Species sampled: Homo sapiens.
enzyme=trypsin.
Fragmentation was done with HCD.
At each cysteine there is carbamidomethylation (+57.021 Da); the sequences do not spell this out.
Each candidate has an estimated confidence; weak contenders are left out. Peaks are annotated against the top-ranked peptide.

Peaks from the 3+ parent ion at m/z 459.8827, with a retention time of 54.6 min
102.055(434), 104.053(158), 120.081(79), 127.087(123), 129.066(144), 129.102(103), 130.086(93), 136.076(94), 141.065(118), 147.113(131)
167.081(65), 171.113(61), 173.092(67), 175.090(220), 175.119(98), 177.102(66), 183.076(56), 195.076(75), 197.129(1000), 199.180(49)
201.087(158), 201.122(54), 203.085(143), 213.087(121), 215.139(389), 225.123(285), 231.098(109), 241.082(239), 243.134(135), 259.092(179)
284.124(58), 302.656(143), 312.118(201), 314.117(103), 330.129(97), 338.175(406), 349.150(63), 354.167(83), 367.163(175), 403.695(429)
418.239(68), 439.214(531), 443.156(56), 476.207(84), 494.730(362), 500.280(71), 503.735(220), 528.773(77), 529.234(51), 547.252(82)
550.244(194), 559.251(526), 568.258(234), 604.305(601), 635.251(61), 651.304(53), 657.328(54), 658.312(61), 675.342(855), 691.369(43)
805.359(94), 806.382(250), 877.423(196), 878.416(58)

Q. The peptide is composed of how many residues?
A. Residues: 12.

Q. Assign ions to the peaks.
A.
147.113  y1+
418.239  y3+
604.305  y5+
302.656  y5++
675.342  y6+
338.175  y6++
806.382  y7+
403.695  y7++
877.423  y8+
439.214  y8++
503.735  y9++
568.258  y10++
243.134  b2+
129.102  y1-H2O+
130.086  y1-NH3+
657.328  y6-H2O+
658.312  y6-NH3+
494.730  y9-H2O++
559.251  y10-H2O++
225.123  b2-H2O+
354.167  b3-H2O+
550.244  b10-NH3++
102.055  a1+
215.139  a2+
129.066  internal AG
173.092  internal EA-CO
175.090  internal AM-CO
183.076  internal EA-H2O
201.087  internal EA
203.085  internal AM
231.098  internal EE-CO
241.082  internal EE-H2O
259.092  internal EE
312.118  internal EEA-H2O
330.129  internal EEA
104.053  Imm-M

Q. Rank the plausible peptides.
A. ELEEAMAGERDK
ID confidence: 99%
Lower-ranked matches: nothing close